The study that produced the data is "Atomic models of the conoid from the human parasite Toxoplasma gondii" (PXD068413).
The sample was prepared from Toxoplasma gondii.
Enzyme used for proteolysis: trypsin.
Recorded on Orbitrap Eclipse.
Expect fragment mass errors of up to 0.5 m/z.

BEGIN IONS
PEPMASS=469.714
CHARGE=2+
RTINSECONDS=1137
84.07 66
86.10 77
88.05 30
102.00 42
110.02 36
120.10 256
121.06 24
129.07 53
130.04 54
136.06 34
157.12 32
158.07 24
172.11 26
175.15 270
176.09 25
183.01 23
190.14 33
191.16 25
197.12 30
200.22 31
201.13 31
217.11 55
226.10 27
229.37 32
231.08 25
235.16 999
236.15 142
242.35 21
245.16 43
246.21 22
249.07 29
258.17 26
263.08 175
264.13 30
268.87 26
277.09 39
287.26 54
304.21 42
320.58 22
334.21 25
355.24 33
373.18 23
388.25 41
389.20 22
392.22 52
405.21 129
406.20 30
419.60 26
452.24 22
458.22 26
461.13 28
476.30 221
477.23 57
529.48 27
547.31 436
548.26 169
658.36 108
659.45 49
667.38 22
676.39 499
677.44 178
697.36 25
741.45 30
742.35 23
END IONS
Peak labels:
88.05  a1
120.10  imm(F)
157.12  y1-H2O
175.15  y1
235.16  a2
245.16  b2-H2O
263.08  b2
304.21  y2
388.25  y3-NH3
392.22  b3
405.21  y3
406.20  y3 M+1
476.30  y4
477.23  y4 M+1
547.31  y5
548.26  y5 M+1
658.36  y6-H2O
659.45  y6-H2O M+1
676.39  y6
677.44  y6 M+1
Ranking: {"DFEAATER": 0.99}
Chemical formula: C39H59N11O16 | Matched intensity: 72% | Bond coverage: 6 of 7 | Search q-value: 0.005